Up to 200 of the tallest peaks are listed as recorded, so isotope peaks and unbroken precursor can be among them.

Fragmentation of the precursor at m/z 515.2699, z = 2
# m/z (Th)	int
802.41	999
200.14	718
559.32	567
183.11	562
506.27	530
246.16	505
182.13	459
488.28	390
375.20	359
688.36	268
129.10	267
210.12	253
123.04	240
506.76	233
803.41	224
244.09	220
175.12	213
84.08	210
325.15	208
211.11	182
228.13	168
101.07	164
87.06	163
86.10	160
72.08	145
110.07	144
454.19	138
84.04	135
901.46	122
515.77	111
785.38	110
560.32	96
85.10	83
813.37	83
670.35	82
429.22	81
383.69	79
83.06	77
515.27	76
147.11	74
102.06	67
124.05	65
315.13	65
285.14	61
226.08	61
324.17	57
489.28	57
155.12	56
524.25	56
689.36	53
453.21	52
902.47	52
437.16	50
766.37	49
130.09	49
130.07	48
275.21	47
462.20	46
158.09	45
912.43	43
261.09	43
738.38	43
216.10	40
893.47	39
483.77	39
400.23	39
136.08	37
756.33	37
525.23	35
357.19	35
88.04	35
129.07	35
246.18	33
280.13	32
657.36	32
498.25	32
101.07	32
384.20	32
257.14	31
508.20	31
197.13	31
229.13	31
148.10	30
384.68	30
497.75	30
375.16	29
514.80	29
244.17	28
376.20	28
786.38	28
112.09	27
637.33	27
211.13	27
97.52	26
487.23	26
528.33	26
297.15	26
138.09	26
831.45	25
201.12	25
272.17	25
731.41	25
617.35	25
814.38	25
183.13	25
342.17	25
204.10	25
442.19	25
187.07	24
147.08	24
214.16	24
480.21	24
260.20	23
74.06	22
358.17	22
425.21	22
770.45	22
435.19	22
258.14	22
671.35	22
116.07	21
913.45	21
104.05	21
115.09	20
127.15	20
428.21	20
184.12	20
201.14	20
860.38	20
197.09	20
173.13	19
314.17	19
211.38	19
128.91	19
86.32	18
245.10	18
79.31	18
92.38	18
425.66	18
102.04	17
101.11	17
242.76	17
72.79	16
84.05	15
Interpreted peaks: {"175.12": "y1 +R", "246.16": "y2 +A", "375.20": "y3 +E", "488.28": "y4 +I", "559.32": "y5 +A", "688.36": "y6 +E", "802.41": "y7 +N", "228.13": "b2 +QV", "342.17": "b3 +N", "158.09": "y1-NH3", "229.13": "y2-NH3", "357.19": "y3-H2O", "358.17": "y3-NH3", "670.35": "y6-H2O", "785.38": "y7-NH3", "210.12": "b2-H2O", "211.11": "b2-NH3", "324.17": "b3-H2O", "325.15": "b3-NH3", "453.21": "b4-H2O", "454.19": "b4-NH3", "524.25": "b5-H2O", "525.23": "b5-NH3", "637.33": "b6-H2O", "766.37": "b7-H2O", "101.07": "a1", "200.14": "a2", "506.27": "precursor-H2O(2+)", "515.27": "precursor(2+)", "216.10": "int. NE-CO", "226.08": "int. NE-H2O", "244.09": "int. NE", "314.17": "int. EAI", "315.13": "int. NEA", "428.21": "int. NEAI", "72.08": "immonium V", "84.04": "immonium E-H2O", "86.10": "immonium L/I", "87.06": "immonium N", "102.06": "immonium E", "112.09": "immonium R-NH3", "201.14": "a2 M+1", "211.13": "b2-H2O M+1", "245.10": "int. NE M+1", "376.20": "y3 M+1", "489.28": "y4 M+1", "506.76": "precursor-H2O(2+) M+1", "560.32": "y5 M+1", "671.35": "y6-H2O M+1", "689.36": "y6 M+1", "786.38": "y7-NH3 M+1", "803.41": "y7 M+1"}
Match: QVNEAIEAR
Chance of being right: 0.99
Modifications: none
Elemental formula: C42H72N14O16
Calculated mass: 1028.5251 Da
Matched intensity: 63%
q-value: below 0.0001
Order not fixed by the main ion series: Q1-V2

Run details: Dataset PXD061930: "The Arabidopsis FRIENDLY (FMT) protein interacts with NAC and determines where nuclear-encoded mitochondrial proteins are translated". Sample species: Arabidopsis thaliana. The sample: material: seedlings; time: 8 days growth, 6 h biotin labelling; medium: liquid medium; extract: streptavidin-purified biotinylated proteins, on-bead trypsin digest. Proteins were digested with trypsin. Measured on Q Exactive Plus.